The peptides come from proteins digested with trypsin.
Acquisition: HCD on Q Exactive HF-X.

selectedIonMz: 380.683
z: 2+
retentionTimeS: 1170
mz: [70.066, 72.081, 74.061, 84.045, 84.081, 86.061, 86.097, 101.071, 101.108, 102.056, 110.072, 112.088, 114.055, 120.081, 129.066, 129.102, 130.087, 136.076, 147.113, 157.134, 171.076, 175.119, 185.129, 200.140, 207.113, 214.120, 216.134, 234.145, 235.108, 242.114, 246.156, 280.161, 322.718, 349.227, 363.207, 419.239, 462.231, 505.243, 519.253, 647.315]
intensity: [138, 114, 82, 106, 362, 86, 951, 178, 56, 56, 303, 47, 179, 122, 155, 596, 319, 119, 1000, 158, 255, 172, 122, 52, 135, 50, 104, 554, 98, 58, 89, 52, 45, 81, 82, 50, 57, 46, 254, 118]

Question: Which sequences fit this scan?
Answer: [+42.0106]-AGAGSEAR
Match confidence: high

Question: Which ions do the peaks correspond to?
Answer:
84.05 imm(E-H2O)
86.06 a1
102.06 imm(E)
112.09 imm(R-NH3)
114.06 b1
171.08 b2
175.12 y1
214.12 a3
242.11 b3
246.16 y2
462.23 y4
519.25 y5
647.32 y7

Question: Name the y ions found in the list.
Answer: y1, y2, y4, y5 and y7.